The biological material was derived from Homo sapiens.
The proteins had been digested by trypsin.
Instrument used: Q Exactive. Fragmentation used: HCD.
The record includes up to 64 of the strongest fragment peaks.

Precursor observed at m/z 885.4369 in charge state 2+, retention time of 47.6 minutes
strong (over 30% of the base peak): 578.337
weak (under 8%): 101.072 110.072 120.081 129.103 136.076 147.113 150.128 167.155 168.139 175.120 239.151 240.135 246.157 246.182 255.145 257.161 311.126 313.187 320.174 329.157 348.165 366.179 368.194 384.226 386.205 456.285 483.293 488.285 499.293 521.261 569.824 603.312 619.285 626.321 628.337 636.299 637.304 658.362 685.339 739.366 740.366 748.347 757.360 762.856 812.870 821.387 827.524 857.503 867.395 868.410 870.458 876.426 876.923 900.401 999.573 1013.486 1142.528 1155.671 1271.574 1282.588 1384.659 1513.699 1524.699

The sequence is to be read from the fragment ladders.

For the precursor at m/z 885.4369 in charge state 2+, the neutral mass is 1768.859 Da.

y series from the C-terminal end, starting value H2O + H+ (19.018):
y1 175.120: +156.102 = R
y2 246.157: +71.037 = A
y4 488.285: +242.128 = a gap consistent with E + L/I, or K + N
y5 603.312: +115.027 = D
y6 740.366: +137.054 = H
y7 900.401: +160.035 = C(+57.02)
y8 1013.486: +113.085 = L/I
y9 1142.528: +129.042 = E
y10 1271.574: +129.046 = E
y11 1384.659: +113.085 = L/I
y12 1513.699: +129.040 = E
From the end of the y ladder to the whole peptide (MH+): 256.17 = a gap consistent with K + Q

b ions: N-terminus first, starting mass one proton (1.007):
b2 257.161: +256.154 = a gap consistent with K + Q
b3 386.205: +129.044 = E
b4 499.293: +113.088 = L/I
b5 628.337: +129.044 = E
b7 870.458: +242.121 = a gap consistent with E + L/I, or K + N, or N + Q
b ion 1282.588: +412.130 = a gap, not read here
b ion 1524.699: +242.111 = a gap consistent with E + L/I, or N + Q
The whole peptide (MH+ - H2O) lies 227.16 above the last b ion, matching a gap consistent with A + R, or K + V

What the steps support is [gap 256.154]ELEELC(+57.02)HD[gap 242.111]AR; they leave the rest open. Leu and Ile weigh the same, so both are written L.

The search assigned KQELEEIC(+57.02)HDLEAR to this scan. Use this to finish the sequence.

256.154: KQ, 256.154 by calculation
242.111: LE, 242.127 by calculation
Its calculated mass is 1768.841 Da, and the precursor gives 1768.859.

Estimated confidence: high
What each peak is: 246.16 = y2, 900.40 = y7, 175.12 = y1, 876.92 = prec-NH3^2+, 488.29 = y4, 812.87 = y13-NH3^2+, 1013.49 = y8, 1271.57 = y10, 1142.53 = y9, 821.39 = y13^2+, 876.43 = prec-H2O^2+, 1513.70 = y12, 740.37 = y6, 1384.66 = y11, 240.14 = b2-NH3, 110.07 = H immonium, 1524.70 = b12, 603.31 = y5, 386.21 = b3, 366.18 = int(HDL), 257.16 = b2, 101.07 = Q immonium, 628.34 = b5, 870.46 = b7, 239.15 = b2-H2O, 1282.59 = b10, 739.37 = b6-H2O, 499.29 = b4, 748.35 = y12-H2O^2+, 368.19 = b3-H2O, 762.86 = b12^2+